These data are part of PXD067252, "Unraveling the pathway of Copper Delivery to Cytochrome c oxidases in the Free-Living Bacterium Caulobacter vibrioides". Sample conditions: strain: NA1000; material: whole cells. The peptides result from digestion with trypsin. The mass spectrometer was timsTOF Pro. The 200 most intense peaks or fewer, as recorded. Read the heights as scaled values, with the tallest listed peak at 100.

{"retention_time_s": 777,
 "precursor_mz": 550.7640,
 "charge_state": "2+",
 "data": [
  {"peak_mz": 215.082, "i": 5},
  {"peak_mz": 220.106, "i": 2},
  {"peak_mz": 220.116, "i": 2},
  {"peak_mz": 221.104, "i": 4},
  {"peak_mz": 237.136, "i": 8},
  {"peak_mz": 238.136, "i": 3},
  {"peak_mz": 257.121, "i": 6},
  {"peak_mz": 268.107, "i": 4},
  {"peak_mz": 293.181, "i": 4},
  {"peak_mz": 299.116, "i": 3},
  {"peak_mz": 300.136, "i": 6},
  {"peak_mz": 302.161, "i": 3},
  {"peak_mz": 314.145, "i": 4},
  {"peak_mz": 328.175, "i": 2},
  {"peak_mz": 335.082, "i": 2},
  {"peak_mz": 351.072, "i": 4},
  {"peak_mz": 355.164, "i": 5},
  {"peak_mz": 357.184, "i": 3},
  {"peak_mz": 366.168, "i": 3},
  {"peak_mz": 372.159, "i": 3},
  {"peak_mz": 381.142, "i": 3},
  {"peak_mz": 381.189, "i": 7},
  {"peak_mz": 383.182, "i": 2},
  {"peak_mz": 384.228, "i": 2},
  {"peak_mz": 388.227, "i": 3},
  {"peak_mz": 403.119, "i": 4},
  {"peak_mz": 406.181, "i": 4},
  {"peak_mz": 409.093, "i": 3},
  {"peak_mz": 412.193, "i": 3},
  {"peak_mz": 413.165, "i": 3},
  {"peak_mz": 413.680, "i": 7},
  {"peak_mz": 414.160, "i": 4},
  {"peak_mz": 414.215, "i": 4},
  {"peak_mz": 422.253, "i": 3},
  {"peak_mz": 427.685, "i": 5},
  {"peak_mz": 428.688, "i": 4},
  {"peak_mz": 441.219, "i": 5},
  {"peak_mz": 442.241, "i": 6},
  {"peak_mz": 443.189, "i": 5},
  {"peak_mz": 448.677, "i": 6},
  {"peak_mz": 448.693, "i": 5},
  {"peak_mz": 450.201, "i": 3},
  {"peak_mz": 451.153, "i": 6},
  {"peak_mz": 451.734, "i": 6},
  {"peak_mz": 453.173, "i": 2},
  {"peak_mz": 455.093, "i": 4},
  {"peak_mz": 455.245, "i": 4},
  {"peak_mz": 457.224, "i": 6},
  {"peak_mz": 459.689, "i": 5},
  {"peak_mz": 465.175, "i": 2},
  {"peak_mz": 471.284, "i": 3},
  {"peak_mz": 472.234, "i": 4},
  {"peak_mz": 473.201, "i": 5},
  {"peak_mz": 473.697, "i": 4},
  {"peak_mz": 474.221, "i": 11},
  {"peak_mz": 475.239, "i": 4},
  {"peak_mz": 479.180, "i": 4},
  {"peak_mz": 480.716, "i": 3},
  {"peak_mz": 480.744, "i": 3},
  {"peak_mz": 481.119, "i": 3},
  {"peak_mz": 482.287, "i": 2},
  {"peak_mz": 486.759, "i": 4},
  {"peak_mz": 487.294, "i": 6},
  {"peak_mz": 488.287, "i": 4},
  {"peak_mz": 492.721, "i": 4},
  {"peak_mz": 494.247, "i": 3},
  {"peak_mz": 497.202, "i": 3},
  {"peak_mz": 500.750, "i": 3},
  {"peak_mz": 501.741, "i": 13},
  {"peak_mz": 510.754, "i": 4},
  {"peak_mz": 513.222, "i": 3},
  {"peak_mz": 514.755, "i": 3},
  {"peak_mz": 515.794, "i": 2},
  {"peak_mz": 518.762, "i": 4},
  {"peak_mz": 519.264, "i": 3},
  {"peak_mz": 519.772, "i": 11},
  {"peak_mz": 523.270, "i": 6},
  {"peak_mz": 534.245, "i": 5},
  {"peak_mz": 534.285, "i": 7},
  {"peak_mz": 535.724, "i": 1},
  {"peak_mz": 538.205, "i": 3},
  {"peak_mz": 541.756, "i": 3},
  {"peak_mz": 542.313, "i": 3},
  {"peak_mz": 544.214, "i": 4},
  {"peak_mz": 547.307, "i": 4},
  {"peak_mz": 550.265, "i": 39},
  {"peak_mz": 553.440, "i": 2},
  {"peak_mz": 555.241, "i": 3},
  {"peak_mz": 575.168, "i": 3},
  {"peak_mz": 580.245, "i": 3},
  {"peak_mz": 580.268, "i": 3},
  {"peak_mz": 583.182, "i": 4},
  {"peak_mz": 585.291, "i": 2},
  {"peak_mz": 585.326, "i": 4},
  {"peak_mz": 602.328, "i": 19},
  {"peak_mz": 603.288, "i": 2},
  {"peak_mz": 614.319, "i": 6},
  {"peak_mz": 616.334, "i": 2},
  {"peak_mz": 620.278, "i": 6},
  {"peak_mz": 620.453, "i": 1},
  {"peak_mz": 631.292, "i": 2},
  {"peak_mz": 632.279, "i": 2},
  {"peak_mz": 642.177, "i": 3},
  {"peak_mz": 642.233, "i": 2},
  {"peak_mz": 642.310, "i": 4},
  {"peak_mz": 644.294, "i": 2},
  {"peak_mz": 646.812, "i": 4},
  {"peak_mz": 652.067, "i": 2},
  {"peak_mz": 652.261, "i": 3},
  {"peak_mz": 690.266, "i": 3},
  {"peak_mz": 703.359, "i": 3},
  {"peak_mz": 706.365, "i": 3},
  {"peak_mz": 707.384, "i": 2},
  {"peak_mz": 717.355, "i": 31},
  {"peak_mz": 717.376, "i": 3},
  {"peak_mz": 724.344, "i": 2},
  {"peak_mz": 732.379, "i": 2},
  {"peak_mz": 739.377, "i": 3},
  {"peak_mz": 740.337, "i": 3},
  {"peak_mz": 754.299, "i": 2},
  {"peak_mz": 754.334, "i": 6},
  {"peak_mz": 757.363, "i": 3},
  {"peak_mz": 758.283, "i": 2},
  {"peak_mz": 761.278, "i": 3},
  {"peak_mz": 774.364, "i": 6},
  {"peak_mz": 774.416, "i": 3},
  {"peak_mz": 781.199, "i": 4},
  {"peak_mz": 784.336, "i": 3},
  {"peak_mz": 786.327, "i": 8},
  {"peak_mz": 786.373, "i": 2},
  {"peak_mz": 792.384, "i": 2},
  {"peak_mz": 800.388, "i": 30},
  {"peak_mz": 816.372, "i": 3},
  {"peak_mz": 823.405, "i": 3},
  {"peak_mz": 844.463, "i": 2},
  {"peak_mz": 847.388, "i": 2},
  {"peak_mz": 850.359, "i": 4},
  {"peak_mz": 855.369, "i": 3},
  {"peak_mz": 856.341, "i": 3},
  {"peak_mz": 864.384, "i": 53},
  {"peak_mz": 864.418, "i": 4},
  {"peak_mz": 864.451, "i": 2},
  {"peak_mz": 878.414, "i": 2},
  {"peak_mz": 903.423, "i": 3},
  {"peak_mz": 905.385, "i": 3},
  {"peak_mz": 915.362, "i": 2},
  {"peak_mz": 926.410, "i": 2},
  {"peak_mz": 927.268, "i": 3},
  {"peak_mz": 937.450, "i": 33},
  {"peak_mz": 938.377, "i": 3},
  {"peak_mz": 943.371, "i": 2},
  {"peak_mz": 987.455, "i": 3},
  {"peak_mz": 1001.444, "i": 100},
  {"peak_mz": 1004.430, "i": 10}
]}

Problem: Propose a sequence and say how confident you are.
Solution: VHM[Oxidation]DDVAAAR
Match probability: 99%

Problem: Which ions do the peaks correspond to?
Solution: b2 237.14 | y4 388.23 | y5 487.29 | y9-NH3++ 492.72 | p-CH4SO++ 518.76 | p-CH4SO++ isotope 519.26 | p-H2O++ 541.76 | y6-NH3 585.29 | y6 602.33 | y7 717.36 | b7 784.34 | y8-CH4SO 800.39 | b8 855.37 | y8 864.38 | b9 926.41 | y9-CH4SO 937.45 | y9 1001.44